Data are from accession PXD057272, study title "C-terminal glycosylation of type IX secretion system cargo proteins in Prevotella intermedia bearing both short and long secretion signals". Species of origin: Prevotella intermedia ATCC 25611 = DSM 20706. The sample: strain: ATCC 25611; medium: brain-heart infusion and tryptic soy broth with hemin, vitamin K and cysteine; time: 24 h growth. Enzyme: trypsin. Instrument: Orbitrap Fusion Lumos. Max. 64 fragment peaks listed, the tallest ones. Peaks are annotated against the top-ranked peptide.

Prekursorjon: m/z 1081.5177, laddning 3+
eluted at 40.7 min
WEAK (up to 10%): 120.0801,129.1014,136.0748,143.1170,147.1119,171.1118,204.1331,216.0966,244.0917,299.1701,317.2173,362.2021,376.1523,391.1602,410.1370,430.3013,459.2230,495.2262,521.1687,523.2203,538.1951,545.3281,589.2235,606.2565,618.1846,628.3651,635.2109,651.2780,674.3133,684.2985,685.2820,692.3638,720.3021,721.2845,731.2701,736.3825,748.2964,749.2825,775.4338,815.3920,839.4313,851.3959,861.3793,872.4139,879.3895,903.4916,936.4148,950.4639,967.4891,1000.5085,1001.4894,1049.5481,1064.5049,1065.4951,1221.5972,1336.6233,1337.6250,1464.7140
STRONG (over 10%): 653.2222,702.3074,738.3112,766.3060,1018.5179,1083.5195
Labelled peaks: -
Candidates, best first: none found